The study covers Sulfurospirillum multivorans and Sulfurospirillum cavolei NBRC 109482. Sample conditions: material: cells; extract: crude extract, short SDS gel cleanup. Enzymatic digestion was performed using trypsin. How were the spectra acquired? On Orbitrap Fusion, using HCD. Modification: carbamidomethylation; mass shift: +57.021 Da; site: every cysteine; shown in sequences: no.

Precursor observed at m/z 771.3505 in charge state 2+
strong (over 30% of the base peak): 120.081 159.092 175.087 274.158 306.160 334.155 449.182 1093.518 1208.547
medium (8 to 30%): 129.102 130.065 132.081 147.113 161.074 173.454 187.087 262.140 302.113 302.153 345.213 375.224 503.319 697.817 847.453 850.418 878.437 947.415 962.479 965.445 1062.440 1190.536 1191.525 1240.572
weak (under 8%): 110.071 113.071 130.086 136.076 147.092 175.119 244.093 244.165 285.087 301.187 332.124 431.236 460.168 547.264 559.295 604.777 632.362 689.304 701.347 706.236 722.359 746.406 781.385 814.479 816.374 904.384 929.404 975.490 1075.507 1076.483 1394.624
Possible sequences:
#1 FWDMDTNEKLDK: firm, 99%
Modifications: none
Precursor error: -0.2 ppm
Matched intensity: 57%
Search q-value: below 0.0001
Residues whose order the peaks leave open: none
Matched peaks:
ion	m/z
immonium F	120.081
y1-H2O	129.102
y1-NH3	130.086
y1	147.113
immonium W	159.092
int. NE	244.093
y2	262.140
int. WD	302.113
a2	306.160
b2	334.155
y3	375.224
b3	449.182
int. DTNE	460.168
y4	503.319
y9++	547.264
y10++	604.777
y5	632.362
y11++	697.817
y6	746.406
y7	847.453
y8	962.479
y9-H2O	1075.507
y9	1093.518
y10-H2O	1190.536
y10-NH3	1191.525
y10	1208.547
y11	1394.624